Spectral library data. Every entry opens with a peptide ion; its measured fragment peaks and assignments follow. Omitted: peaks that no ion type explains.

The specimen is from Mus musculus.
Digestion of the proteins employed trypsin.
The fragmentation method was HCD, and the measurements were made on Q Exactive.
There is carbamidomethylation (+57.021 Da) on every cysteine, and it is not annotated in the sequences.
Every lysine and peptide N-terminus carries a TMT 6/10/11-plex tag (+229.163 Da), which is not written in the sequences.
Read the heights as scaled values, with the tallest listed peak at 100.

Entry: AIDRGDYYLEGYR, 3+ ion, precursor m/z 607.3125
102.0555,4.3% <E immonium> | 112.0875,11.7% <R-NH3 immonium> | 136.0759,100.0% <Y immonium> | 157.1087,3.4% <y1-H2O> | 158.0926,20.6% <y1-NH3> |
175.1192,38.4% <y1> | 193.0975,13.5% <GY-CO internal> | 221.0929,4.0% <GY internal> | 230.1705,36.5% <intact tag> | 273.2126,4.9% <a1> |
299.1387,3.7% <YY-CO internal> | 301.2077,14.9% <b1> | 321.1562,5.8% <y2-NH3> | 327.1341,3.3% <YY internal> | 329.1570,5.5% <DRG internal> |
343.2141,9.5% <b4²⁺> | 371.7245,3.5% <b5²⁺> | 378.1776,6.1% <y3-NH3> | 386.2976,3.5% <a2> | 395.2043,35.9% <y3> |
414.2917,11.0% <b2> | 429.2382,50.5% <b6²⁺> | 506.2362,3.4% <y4-H2O> | 510.7708,8.3% <b7²⁺> | 524.2477,11.5% <y4> |
529.3192,23.8% <b3> | 592.3021,15.2% <b8²⁺> | 637.3318,14.9% <y5> | 646.3063,7.1% <y10²⁺> | 646.8090,9.7% <y10²⁺+i> |
648.8441,7.6% <b9²⁺> | 713.3652,6.0% <b10²⁺> | 741.8745,7.9% <b11²⁺> | 800.3955,10.7% <y6> | 840.4424,19.1% <b6-NH3> |
963.4579,20.0% <y7> | 1003.5069,5.3% <b7-NH3> | 1135.5066,6.7% <y9>
P(correct): 99%

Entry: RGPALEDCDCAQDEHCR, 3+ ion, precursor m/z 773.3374
110.0718,27.7% <H immonium> | 133.0432,17.8% <C(cam) immonium> | 175.1192,32.4% <y1> | 230.1699,15.6% <intact tag> | 262.1648,28.6% <b3-NH3²⁺> |
335.1495,29.5% <y2> | 386.2720,15.8% <b1> | 427.2591,31.3% <b6²⁺> | 472.2094,39.0% <y3> | 484.7726,100.0% <b7²⁺> |
594.3575,42.2% <b4-NH3> | 601.2523,48.4% <y4> | 622.3016,62.2% <b9²⁺> | 707.4447,40.3% <b5-NH3> | 716.2792,20.1% <y5> |
915.3699,16.8% <y7> | 968.5384,18.2% <b7> | 1075.4103,16.2% <y8>
P(correct): 99%